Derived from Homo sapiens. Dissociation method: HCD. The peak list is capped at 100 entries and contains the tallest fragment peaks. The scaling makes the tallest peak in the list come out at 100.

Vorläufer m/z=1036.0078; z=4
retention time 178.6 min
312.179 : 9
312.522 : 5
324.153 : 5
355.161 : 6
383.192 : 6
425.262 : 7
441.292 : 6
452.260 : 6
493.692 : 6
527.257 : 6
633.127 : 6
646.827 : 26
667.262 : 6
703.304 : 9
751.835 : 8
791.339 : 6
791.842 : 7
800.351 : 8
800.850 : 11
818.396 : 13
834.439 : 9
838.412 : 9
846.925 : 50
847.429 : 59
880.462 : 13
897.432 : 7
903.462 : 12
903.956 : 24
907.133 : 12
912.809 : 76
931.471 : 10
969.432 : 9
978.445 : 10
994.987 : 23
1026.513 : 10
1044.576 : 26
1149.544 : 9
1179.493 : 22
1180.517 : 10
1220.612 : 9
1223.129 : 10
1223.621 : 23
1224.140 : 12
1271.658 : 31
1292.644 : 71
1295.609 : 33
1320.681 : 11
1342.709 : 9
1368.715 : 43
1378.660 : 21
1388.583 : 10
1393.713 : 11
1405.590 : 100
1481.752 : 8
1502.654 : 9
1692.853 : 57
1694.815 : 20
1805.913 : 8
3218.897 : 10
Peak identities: 312.179: y2 +HR, 425.262: y3 +L, 1292.644: y10, 646.827: y10^2, 1393.713: y11 +T, 1692.853: y14 +PTT, 846.925: y14^2, 1805.913: y15 +L, 903.462: y15^2, 1223.129: y21^2, 1271.658: y22^2 +P, 880.462: y23^3 +P, 1368.715: y24^2 +P, 912.809: y24^3, 1481.752: y26^2 +PE, 800.351: b9, 1179.493: b12 +NHQ, 1405.590: b14 +PE, 703.304: b14^2, 1502.654: b15 +P, 751.835: b15^2, 838.412: y14-NH3^2, 1388.583: b14-NH3, 791.339: b16-H2O^2, 791.842: b16-NH3^2, 355.161: int. QPE, 847.429: y14^2 M+1, 903.956: y15^2 M+1, 1223.621: y21^2 M+1
Peptide: SLGEGN(deam)GSPNHQPEPPPPVTDNLLPTTTPQEAQQWLHR
P(correct): 50%
Alternative assignments: SLGEGNGSPN(deam)HQPEPPPPVTDNLLPTTTPQEAQQWLHR (prob. 25%); SLGEGNGSPNHQ(deam)PEPPPPVTDNLLPTTTPQEAQQWLHR (prob. 15%)
The doubt is over which residue is modified.